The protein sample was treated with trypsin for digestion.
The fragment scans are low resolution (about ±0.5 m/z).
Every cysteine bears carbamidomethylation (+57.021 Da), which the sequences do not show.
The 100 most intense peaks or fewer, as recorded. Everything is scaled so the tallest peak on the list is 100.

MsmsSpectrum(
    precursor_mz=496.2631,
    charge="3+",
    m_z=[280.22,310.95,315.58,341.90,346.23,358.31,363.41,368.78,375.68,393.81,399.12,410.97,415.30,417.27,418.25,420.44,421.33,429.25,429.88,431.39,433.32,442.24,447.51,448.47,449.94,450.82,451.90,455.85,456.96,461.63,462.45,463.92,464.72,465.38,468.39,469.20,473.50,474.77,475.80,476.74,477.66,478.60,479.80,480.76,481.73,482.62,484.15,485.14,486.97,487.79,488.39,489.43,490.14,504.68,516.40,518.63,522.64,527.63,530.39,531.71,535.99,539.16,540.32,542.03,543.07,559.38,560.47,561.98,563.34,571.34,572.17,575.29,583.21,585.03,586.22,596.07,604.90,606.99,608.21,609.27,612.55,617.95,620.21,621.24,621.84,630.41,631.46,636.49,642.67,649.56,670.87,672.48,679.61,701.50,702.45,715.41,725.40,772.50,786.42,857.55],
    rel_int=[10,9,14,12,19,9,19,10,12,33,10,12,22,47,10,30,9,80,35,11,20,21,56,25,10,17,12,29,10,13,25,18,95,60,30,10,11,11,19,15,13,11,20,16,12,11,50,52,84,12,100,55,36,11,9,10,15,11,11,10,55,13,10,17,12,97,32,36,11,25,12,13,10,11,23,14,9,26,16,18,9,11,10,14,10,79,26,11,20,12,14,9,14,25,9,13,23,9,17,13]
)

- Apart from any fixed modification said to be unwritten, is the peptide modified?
  No, none to report.

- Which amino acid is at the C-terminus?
  K, that is, lysine.

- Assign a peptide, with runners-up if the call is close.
  KKEEAEAAAAAAAAGK [99%]

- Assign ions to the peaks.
  - 346.23: y4
- 417.27: y5
- 488.39: y6
- 559.38: y7
- 630.41: y8
- 701.50: y9
- 772.50: y10
- 486.97: y12(2+)
- 586.22: b5
- 715.41: b6
- 786.42: b7
- 393.81: b7(2+)
- 857.55: b8
- 429.25: b8(2+)
- 464.72: b9(2+)
- 535.99: b11(2+)
- 571.34: b12(2+)
- 642.67: b14(2+)
- 358.31: a3 or b6(2+)
- 606.99: b13(2+) or y14-H2O(2+)
- 418.25: y5 M+1
- 560.47: y7 M+1
- 631.46: y8 M+1
- 702.45: y9 M+1